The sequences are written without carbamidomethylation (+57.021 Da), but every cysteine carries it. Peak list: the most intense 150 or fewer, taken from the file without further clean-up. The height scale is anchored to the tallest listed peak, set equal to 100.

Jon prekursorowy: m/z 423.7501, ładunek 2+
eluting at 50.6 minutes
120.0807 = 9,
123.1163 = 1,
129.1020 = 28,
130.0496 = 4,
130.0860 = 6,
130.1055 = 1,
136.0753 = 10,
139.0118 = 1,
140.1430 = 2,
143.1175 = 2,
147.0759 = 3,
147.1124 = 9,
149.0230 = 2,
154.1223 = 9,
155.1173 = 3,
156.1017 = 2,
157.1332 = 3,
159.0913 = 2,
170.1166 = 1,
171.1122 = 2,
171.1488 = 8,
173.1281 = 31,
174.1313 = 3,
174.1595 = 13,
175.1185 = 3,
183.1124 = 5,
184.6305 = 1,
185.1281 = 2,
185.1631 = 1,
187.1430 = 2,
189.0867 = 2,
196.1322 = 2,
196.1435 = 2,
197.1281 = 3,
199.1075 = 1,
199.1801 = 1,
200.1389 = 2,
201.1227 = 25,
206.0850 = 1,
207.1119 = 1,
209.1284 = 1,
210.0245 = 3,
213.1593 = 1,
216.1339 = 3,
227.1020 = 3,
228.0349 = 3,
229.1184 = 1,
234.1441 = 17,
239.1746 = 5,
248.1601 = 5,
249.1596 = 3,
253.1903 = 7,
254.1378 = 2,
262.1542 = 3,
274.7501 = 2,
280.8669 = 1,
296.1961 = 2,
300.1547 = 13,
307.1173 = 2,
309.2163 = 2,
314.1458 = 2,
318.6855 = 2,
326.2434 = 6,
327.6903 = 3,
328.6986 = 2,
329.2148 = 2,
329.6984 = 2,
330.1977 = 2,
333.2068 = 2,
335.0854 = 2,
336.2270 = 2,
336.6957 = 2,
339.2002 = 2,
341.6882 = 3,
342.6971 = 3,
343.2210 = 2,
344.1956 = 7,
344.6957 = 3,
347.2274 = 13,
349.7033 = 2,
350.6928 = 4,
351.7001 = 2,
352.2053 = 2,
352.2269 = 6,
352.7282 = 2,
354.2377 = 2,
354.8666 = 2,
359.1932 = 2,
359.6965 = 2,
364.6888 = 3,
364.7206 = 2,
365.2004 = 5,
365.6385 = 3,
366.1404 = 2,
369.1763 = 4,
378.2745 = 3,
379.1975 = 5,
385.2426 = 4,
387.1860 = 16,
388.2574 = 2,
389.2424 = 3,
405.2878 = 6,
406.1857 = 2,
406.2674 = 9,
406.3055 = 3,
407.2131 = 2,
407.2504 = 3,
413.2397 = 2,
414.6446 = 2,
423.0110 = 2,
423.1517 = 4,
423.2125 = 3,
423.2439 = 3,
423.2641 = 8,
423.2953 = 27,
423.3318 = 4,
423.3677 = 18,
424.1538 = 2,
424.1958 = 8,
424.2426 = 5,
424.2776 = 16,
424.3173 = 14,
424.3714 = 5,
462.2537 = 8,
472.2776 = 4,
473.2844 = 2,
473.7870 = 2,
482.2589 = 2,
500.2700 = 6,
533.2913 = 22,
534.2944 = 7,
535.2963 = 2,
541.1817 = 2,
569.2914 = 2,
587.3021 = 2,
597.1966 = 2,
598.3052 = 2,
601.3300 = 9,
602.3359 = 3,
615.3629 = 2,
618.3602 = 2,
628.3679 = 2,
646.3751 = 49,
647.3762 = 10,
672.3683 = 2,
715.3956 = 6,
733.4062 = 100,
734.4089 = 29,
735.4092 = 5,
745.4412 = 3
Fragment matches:
147.1124 y1 +K
234.1441 y2 +S
347.2274 y3 +I
462.2537 y4 +D
533.2913 y5 +A
646.3751 y6 +L
733.4062 y7 +S
201.1227 b2 +IS
385.2426 b4 +LA
500.2700 b5 +D
129.1020 y1-H2O
130.0860 y1-NH3
216.1339 y2-H2O
329.2148 y3-H2O
330.1977 y3-NH3
628.3679 y6-H2O
715.3956 y7-H2O
183.1124 b2-H2O
296.1961 b3-H2O
482.2589 b5-H2O
173.1281 a2
472.2776 a5
157.1332 int(LA-CO)
185.1281 int(LA)
229.1184 int(DI)
300.1547 int(LAD)
387.1860 int(SLAD)
413.2397 int(LADI)
130.1055 y1-H2O iso1
174.1313 a2 iso1
473.2844 a5 iso1
534.2944 y5 iso1
535.2963 y5 iso2
647.3762 y6 iso1
734.4089 y7 iso1
735.4092 y7 iso2
Proposed peptide: ISLADISK
Assignment confidence: 99%
Other candidates: -
Precursor mass error: -0.2 ppm
Matched intensity: 51%
Bonds covered: 7 of 7
Observed mass: 845.486 Da
Stretches of unproven order: none

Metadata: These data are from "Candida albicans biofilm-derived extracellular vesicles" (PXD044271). Organism(s): Candida albicans. Sample details: strain: SC5314; material: biofilm-derived extracellular vesicles; medium: RPMI 1640 with HEPES; time: 48 h biofilm growth. Proteins were proteolysed with trypsin. Run on Q Exactive HF.